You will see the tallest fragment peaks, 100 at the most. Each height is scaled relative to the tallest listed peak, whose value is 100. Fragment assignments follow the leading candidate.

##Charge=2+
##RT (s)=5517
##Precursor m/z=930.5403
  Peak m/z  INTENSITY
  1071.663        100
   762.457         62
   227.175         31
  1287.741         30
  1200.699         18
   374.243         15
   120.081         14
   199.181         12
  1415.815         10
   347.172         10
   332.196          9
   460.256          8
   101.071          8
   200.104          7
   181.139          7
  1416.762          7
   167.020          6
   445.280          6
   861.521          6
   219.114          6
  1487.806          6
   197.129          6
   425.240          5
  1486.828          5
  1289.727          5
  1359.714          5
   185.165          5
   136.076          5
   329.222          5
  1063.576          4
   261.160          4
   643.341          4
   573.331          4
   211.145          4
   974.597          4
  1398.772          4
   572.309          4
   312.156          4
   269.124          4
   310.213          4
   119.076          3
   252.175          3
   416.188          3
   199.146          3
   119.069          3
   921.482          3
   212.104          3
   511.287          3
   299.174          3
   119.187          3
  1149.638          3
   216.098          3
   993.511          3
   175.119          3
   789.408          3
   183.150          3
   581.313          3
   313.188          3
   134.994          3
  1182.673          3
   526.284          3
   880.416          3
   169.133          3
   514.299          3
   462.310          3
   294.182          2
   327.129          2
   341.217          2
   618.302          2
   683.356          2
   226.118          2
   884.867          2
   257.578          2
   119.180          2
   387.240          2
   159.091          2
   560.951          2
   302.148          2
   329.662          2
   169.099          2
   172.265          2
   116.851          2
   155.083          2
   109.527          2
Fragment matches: {"y1 +R(+6)": 181.139, "y2 +A": 252.175, "y8": 762.457, "y9 +V": 861.521, "y10 +L": 974.597, "y11 +P": 1071.663, "y12 +E": 1200.699, "y13 +S": 1287.741, "y15 +AQ": 1486.828, "b2 +IL": 227.175, "b3 +F": 374.243, "b4 +A": 445.280, "b5 +Q": 573.331, "b7 +SE": 789.408, "y12-H2O": 1182.673, "y14-NH3": 1398.772, "b6-NH3": 643.341, "a2": 199.181, "int. VP-CO": 169.133, "int. PL-CO": 183.150, "int. VP": 197.129, "int. AQ": 200.104, "int. PL": 211.145, "int. QS": 216.098, "int. FA": 219.114, "int. LF": 261.160, "int. PLV": 310.213, "int. LFA": 332.196, "int. FAQ": 347.172, "int. LFAQ": 460.256, "int. PSAAAL": 511.287, "Q immonium": 101.071, "F immonium": 120.081}
Suggested sequence: ILFAQSEPLVPSAAALAR(+6), confident
Molecular formula: C79[13C]6H140N22O24
Share of listed intensity explained: 71%
Bonds covered: 11 of 17
Protein match: Protein FAM83H (FAM83H, Q6ZRV2)
Taxon: Homo sapiens
Order not shown by the fragments: P11-L16

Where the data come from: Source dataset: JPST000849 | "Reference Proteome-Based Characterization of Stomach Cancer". The biological material was derived from Homo sapiens. Quantitative proteomic characterization of stomach (gastric) cancer cell lines using a SILAC-labelled reference proteome as an internal standard. Several gastric cancer cell lines (SNU-1, SNU-5, SNU-16, MKN-45, MKN-74) were analysed with replicates and peptide fractionation. The sample: strain: SNU-1; material: cells; health: stomach cancer; fraction: fraction 7. Digest: trypsin. Run on Q Exactive, fragmented with HCD.